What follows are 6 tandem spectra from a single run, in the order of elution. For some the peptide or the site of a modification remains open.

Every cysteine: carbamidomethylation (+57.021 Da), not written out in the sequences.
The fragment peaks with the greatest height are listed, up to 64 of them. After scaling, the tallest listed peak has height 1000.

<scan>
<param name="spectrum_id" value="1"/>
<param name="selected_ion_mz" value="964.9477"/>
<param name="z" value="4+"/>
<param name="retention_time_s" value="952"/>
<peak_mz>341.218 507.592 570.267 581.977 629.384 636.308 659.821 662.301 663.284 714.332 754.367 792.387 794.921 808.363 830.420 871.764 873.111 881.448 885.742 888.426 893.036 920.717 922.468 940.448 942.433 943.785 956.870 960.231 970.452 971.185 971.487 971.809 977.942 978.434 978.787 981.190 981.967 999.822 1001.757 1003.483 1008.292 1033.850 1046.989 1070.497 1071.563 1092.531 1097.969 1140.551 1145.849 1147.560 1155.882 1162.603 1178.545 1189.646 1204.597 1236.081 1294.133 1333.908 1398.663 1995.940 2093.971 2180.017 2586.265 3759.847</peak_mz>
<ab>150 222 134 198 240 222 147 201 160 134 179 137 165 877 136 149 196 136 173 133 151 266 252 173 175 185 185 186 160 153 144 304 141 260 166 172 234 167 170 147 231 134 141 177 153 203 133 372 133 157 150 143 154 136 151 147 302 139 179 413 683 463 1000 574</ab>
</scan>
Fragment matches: 2093.97 y(18), 1140.55 y(20)++, 1294.13 y(23)++, 808.36 b(7), 1178.55 b(22)-H2O++, 940.45 p-H3PO4++++
ID: SKNAEMFPS(+79.97)PTPPLVSPTAVIEEEN(+0.98)DDSVREFSR (0.30) or SKNAEMFPS(+79.97)PTPPLVSPTAVIEEENDDSVREFSR picked at isotope +1 (0.15) or SKNAEMFPSPT(+79.97)PPLVSPTAVIEEENDDSVREFSR picked at isotope +1 (0.10) or something unlisted (0.45)
Precursor neutral mass: 3855.762 Da

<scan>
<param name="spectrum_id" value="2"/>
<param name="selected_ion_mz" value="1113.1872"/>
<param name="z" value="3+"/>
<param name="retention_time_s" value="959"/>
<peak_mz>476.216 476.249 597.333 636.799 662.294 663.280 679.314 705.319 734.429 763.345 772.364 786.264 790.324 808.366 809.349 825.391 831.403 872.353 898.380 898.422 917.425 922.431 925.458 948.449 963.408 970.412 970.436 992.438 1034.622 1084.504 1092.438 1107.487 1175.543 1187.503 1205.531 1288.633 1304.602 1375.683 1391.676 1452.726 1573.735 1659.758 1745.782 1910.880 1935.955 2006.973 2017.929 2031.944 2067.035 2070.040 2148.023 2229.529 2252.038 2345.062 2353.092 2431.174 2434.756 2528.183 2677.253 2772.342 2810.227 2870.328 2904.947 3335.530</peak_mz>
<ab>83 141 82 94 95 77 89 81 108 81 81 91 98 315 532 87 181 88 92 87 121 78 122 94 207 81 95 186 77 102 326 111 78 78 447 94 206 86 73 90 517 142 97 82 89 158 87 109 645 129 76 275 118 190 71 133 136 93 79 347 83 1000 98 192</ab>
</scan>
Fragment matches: 476.25 y(4), 705.32 y(6), 963.41 y(8), 1092.44 y(9), 1205.53 y(10), 1304.60 y(11), 1573.74 y(14), 2067.04 y(19), 808.37 b(7), 1187.50 y(10)-H2O, 679.31 y(12)-H2O++, 2431.17 y(23)-H3PO4, 1659.76 b(15)-NH3, 1745.78 b(16)-H2O, 922.43 b(17)-NH3++
ID: SKNAEMFPSPT(+79.97)PPLVSPTAVIEEENDDSVR picked at isotope +1 (0.40) or SKN(+0.98)AEMFPSPT(+79.97)PPLVSPTAVIEEENDDSVR (0.40) or something unlisted (0.20)
Precursor neutral mass: 3336.540 Da (M+1 peak)

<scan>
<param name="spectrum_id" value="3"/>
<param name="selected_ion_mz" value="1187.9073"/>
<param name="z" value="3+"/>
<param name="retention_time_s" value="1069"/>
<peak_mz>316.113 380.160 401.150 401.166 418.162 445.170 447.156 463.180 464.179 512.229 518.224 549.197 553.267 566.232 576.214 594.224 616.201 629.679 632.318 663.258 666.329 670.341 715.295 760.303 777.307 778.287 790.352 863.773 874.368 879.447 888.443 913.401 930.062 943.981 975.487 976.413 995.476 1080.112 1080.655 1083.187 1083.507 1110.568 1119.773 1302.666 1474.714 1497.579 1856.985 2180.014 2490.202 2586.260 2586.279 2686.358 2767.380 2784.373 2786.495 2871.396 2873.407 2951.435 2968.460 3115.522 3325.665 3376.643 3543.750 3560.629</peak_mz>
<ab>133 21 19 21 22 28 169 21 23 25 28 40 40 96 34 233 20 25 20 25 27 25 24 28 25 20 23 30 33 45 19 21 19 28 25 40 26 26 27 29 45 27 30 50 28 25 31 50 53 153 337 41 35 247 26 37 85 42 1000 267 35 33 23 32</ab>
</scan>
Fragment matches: 2180.01 y(19), 2586.26 y(23), 2784.37 y(25), 2871.40 y(26), 2968.46 y(27), 3115.52 y(28), 316.11 b(3), 447.16 b(4), 594.22 b(5), 976.41 b(9), 2951.44 y(27)-NH3, 576.21 b(5)-H2O, 760.30 b(7)-H2O, 566.23 a(5)
ID: N(+0.98)AEMFPSPTPPLVSPTAVIEEENDDSVREFSR (0.85) or something unlisted (0.15)
Molecular formula: C154H237N39O56S; Calculated mass: 3560.6617 Da; Bond coverage: 7 of 31; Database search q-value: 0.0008; Precursor neutral mass: 3560.700 Da

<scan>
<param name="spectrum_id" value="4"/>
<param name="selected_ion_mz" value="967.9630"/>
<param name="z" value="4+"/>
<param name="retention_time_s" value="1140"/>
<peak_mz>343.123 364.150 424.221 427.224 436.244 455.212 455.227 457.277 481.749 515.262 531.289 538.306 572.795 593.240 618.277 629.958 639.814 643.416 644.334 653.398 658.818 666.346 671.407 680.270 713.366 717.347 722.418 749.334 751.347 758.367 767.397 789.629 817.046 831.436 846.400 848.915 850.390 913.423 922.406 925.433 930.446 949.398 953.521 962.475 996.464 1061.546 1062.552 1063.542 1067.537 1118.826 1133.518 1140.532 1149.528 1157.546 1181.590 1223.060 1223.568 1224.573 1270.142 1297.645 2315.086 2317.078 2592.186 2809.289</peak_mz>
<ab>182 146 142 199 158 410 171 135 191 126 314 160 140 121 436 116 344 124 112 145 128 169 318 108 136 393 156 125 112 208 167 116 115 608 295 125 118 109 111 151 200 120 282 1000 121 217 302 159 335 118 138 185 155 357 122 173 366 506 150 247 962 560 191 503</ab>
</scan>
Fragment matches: 424.22 y(3), 666.35 y(5), 767.40 y(6), 1067.54 y(9), 1181.59 y(10), 848.92 y(14)++, 930.45 y(15)++, 1157.55 y(19)++, 1223.06 y(20)++, 2592.19 y(21), 457.28 b(4), 671.41 b(6), 831.44 b(7), 962.48 b(8), 481.75 b(8)++, 1061.55 b(9), 653.40 b(6)-H2O, 572.80 b(10)-H2O++, 996.46 b(17)-H2O++, 643.42 a(6), 364.15 internal TDF, 455.21 internal PEDI, 618.28 internal PEDIY, 717.35 internal PEDIYV, 1223.57 y(20)++ 13C
ID: KQVTLTCMVTDFMPEDIYVEWTNN(+0.98)GKTELNYK (0.85) or something unlisted (0.15)
Molecular formula: C171H262N40O56S3; Calculated mass: 3867.8046 Da; Bond coverage: 15 of 31; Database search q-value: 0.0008; Precursor neutral mass: 3867.823 Da

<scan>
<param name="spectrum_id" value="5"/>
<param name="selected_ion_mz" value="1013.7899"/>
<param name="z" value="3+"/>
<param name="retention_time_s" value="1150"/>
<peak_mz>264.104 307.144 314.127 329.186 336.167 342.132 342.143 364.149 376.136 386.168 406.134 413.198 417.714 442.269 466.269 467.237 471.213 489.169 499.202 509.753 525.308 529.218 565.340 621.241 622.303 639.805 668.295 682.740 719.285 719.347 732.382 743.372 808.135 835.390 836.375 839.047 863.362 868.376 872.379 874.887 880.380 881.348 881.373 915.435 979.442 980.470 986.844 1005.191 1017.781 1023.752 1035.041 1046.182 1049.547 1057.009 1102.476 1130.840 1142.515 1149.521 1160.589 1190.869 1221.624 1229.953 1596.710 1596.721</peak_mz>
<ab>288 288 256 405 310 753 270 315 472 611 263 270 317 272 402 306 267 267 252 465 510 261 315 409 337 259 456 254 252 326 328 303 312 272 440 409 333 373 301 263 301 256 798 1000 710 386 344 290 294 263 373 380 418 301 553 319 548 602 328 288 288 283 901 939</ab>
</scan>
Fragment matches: nothing assigned
ID: unidentified
Precursor neutral mass: 3038.348 Da

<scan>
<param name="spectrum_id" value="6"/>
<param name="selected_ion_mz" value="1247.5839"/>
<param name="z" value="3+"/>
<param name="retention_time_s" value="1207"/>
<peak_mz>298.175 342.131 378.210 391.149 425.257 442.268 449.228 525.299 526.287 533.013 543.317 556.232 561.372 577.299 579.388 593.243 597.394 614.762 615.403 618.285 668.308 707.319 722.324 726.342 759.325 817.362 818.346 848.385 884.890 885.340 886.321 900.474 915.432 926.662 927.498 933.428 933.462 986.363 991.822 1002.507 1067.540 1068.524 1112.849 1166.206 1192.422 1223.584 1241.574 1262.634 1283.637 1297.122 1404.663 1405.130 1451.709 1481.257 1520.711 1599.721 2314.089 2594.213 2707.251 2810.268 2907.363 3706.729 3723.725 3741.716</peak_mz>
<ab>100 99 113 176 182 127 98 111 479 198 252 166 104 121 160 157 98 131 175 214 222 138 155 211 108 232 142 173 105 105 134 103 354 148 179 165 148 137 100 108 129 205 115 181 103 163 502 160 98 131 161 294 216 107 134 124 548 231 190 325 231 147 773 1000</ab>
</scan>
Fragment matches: 1067.54 y(9), 2314.09 y(19), 2707.25 y(22), 1404.66 y(23)++, 2907.36 y(24), 1599.72 y(26)++, 442.27 b(4), 543.32 b(5), 933.46 b(8), 1451.71 y(12)-NH3, 726.34 y(12)-NH3++, 525.30 b(5)-H2O, 526.29 b(5)-NH3, 817.36 b(7)-NH3, 1241.57 p-H2O+++, 342.13 internal PED, 391.15 internal CMV, 618.29 internal PEDIY
ID: QVTLTCMVTDFMPEDIYVEWTNN(+0.98)GKTELNYK (0.45) or QVTLTCMVTDFMPEDIYVEWTNNGKTELN(+0.98)YK (0.05) or something unlisted (0.50)
Precursor neutral mass: 3739.730 Da

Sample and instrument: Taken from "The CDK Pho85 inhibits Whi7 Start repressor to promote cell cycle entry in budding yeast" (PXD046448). Organism of origin: Saccharomyces cerevisiae. Digestion was done with trypsin.